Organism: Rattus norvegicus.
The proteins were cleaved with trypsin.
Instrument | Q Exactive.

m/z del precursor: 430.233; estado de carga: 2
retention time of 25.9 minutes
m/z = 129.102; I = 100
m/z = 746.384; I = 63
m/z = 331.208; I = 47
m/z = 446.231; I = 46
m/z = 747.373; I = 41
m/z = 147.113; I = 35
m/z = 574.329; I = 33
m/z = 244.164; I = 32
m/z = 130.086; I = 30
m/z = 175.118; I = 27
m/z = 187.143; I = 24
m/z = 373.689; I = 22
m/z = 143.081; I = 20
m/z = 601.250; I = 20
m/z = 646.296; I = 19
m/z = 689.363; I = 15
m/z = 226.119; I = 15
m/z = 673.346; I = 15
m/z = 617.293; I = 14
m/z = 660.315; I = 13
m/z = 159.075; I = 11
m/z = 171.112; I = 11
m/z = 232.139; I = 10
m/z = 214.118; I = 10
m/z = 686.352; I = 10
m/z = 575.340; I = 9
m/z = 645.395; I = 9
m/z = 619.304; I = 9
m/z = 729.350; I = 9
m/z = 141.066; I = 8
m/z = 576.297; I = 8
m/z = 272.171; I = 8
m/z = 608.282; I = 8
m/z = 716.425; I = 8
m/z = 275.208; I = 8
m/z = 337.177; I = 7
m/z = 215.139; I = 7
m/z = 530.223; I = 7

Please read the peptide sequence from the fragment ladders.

The precursor ion (m/z 430.233, charge 2+) has a neutral mass of 858.451 Da.

y-ion ladder, read starting at the C-terminus, from H2O plus a proton (19.018):
y1 175.118: +156.100 = R
y2 232.139: +57.021 = G
y3 331.208: +99.069 = V
y4 446.231: +115.023 = D
y5 574.329: +128.098 = K
y6 689.363: +115.034 = D
y7 746.384: +57.021 = G
Mass difference, last y ion to MH+: 113.07 = L/I

The matching peptide is IGDKDVGR; 858.456 Da is its calculated mass. These steps cannot tell L from I.

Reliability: 0.99
Assignments:
b2: 171.11
y1: 175.12
y2: 232.14
y3: 331.21
y7++: 373.69
y4: 446.23
y5: 574.33
y6: 689.36
y7-NH3: 729.35
y7: 746.38